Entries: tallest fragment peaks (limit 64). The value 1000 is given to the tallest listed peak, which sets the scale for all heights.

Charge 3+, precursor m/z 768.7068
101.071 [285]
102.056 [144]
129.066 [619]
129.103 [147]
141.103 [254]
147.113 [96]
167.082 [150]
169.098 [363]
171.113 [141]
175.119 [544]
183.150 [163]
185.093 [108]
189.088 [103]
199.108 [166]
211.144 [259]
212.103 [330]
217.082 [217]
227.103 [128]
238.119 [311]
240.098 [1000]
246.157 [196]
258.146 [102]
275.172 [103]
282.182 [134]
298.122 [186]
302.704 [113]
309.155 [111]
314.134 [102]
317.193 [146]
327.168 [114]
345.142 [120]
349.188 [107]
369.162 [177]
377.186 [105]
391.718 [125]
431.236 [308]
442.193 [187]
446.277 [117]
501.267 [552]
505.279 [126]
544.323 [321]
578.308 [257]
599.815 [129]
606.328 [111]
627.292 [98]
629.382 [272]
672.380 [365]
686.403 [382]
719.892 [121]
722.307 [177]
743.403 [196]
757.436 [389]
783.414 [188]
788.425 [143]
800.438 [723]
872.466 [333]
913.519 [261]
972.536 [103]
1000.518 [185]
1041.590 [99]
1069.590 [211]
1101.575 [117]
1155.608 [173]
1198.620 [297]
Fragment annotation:
* 175.119 = y1 +R
* 246.157 = y2 +A
* 317.193 = y3 +A
* 431.236 = y4 +N
* 544.323 = y5 +L
* 672.380 = y6 +Q
* 800.438 = y7 +Q
* 913.519 = y8 +I
* 1041.590 = y9 +Q
* 217.082 = b2 +[Acetyl]-SS
* 314.134 = b3 +P
* 722.307 = b6 +VKT[Phospho]
* 783.414 = y7-NH3
* 102.056 = a1
* 189.088 = a2
* 345.142 = internal SEQ
* 101.071 = imm Q
Proposed peptide: [Acetyl]-SSPVKT[Phospho]PPMSEQIQQLNAAR [fairly high, 85%]; or [Acetyl]-SSPVKTPPMS[Phospho]EQIQQLNAAR [very low, 10%]
The doubt is over which residue is modified.
Modifications: acetylation on the N-terminus and phosphorylation on T6; Precursor error: +0.2 ppm; Bond coverage: 12 of 19; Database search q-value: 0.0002; Taxon: Neurospora crassa

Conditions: Sample from Neurospora crassa. Experimental condition: strain: FGSC 2489; genotype: wild type; medium: Vogel's salts, pre-grown on 2% sucrose; treatment: cellobiose; dose: 0.5%; time: 2 minute; extract: IMAC phosphopeptide enrichment. For digestion, trypsin was used. Instrument | Q Exactive.